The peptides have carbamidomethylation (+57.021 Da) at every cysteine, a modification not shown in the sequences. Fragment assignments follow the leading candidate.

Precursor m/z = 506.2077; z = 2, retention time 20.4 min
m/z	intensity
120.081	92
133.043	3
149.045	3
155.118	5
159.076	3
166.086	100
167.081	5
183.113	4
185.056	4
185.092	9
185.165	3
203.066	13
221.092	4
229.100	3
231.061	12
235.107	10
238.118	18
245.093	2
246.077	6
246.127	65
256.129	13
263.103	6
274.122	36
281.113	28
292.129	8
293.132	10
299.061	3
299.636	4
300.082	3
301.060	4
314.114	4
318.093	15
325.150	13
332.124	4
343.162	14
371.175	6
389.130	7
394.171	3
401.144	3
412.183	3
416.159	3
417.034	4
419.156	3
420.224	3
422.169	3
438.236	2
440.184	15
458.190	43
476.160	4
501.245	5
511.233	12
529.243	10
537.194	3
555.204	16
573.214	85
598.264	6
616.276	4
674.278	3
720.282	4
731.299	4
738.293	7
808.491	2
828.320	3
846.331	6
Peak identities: 166.086 is y1 | 281.113 is y2 | 738.293 is y7 | 274.122 is b2 | 371.175 is b3 | 529.243 is b5 | 616.276 is b6 | 731.299 is b7 | 846.331 is b8 | 263.103 is y2-H2O | 720.282 is y7-H2O | 511.233 is b5-H2O | 598.264 is b6-H2O | 828.320 is b8-H2O | 133.043 is a1 | 246.127 is a2 | 501.245 is a5 | 159.076 is int SA | 167.081 is int PS-H2O | 185.056 is int SD-H2O | 185.092 is int PS | 203.066 is int SD | 231.061 is int DD | 238.118 is int PSA-H2O | 256.129 is int PSA | 300.082 is int SDD-H2O | 318.093 is int SDD | 343.162 is int PSAS | 389.130 is int ASDD | 458.190 is int PSASD | 573.214 is int PSASDD | 120.081 is immonium F
Candidates:
#1 CLPSASDDF | confident
Modified residues: only the fixed ones; Formula: C42H62N10O17S; Precursor mass error: -0.7 ppm; Organism: Bos taurus; Precursor neutral mass: 1010.401 Da; Peptide ends: one end was not made by the enzyme; Stretches of unproven order: C1-L2, S4-A5

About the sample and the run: The sample comes from Homo sapiens. Conditions of this sample: material: sperm; extract: acid-extracted protamines, gel bands of protamine 1 and 2. Protein cleavage by chymotrypsin. MS instrument: Orbitrap Fusion Lumos.